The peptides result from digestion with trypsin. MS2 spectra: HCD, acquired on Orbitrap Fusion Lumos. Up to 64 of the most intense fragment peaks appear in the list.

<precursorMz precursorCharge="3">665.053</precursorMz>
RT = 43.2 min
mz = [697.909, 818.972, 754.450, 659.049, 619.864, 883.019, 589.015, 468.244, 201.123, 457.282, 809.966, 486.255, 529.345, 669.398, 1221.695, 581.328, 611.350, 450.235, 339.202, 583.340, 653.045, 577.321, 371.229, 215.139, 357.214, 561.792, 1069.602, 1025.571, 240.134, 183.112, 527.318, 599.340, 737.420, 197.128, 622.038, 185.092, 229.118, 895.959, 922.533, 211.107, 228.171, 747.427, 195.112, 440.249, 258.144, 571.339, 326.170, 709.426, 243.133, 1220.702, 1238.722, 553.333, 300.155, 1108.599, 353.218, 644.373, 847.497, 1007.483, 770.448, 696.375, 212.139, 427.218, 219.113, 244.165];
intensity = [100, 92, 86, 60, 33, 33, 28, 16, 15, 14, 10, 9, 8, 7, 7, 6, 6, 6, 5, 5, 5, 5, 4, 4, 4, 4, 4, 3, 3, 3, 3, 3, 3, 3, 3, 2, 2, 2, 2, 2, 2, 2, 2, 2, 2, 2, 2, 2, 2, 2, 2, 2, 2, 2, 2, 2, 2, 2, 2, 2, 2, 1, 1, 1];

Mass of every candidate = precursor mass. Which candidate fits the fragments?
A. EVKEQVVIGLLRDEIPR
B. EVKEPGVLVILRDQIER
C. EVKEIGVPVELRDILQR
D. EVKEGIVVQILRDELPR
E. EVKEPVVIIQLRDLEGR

Answer: C (EVKEIGVPVELRDILQR). Matched b and y ions: 6 for A, 7 for B, 15 for C, 9 for D and 6 for E.

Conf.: very high, 99%
Annotation:
529.345 y4
644.373 y5 +D
457.282 y7++ +LR
571.339 y9++ +VE
1238.722 y10 +P
619.864 y10++
669.398 y11++ +V
697.909 y12++ +G
754.450 y13++ +I
818.972 y14++ +E
883.019 y15++ +K
589.015 y15+++
622.038 y16+++ +V
229.118 b2 +EV
357.214 b3 +K
486.255 b4 +E
599.340 b5 +I
1025.571 y8-NH3
1220.702 y10-H2O
1221.695 y10-NH3
611.350 y10-NH3++
809.966 y14-H2O++
211.107 b2-H2O
339.202 b3-H2O
468.244 b4-H2O
581.328 b5-H2O
737.420 b7-H2O
201.123 a2
659.049 prec-H2O+++
197.128 internal-VP
215.139 internal-EI-CO
228.171 internal-VK
240.134 internal-KE-H2O
243.133 internal-EI
258.144 internal-KE
300.155 internal-EIG
326.170 internal-PVE
353.218 internal-GVPV
371.229 internal-KEI